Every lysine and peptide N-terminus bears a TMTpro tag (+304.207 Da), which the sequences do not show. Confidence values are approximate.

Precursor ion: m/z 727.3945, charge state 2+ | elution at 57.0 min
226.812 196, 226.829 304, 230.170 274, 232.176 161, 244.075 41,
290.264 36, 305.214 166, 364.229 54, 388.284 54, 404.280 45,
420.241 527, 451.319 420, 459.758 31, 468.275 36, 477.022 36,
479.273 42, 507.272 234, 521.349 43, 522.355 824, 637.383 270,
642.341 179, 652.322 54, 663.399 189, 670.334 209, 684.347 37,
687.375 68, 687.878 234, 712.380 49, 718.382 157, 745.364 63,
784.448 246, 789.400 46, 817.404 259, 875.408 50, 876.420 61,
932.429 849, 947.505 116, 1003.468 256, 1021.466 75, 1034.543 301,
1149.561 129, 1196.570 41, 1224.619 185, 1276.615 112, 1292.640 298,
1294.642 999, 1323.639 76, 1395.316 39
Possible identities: {"DSYFDAK": 0.99}
Modifications: only the fixed ones
Mass error: -0.1 ppm
Backbone bonds with an ion: 6 of 6
Stretches of unproven order: none
Labelled peaks:
  305.214 whole tag
  420.241 b1+
  451.319 y1+
  479.273 a2+
  507.272 b2+
  522.355 y2+
  637.383 y3+
  642.341 a3+
  652.322 b3-H2O+
  670.334 b3+
  718.382 parent-H2O++
  784.448 y4+
  817.404 b4+
  932.429 b5+
  947.505 y5+
  1003.468 b6+
  1034.543 y6+

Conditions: Organism of origin: Bdellovibrio bacteriovorus HD100. The sample: strain: HD100 and K-12 MG1655; material: cell pellet; genotype: wild type; medium: Ca/HEPES buffer. The sample was digested using trypsin. Instrument for these spectra: Orbitrap Fusion Lumos.